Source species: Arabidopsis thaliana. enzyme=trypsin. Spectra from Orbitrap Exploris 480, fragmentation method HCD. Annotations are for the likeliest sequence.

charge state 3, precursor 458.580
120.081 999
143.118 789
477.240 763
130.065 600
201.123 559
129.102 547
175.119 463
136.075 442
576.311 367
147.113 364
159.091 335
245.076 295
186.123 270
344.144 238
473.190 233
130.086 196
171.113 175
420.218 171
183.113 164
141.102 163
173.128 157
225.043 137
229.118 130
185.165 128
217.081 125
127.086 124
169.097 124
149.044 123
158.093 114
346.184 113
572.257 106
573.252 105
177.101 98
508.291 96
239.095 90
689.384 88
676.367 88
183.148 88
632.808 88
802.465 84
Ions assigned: [(158.093, "y1-NH3"), (175.119, "y1"), (201.123, "a2"), (229.118, "b2"), (344.144, "b3"), (420.218, "y4"), (473.190, "b4"), (477.240, "y5"), (572.257, "b5"), (576.311, "y6"), (689.384, "y7"), (802.465, "y8")]
Proposed peptide: DIDEVILVGGSTR (firm)
Modifications: none | Molecular formula: C58H100N16O22 | Matched intensity: 32% | Cleavages seen: 9 of 12 | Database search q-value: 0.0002 | Measured neutral mass: 1372.718 Da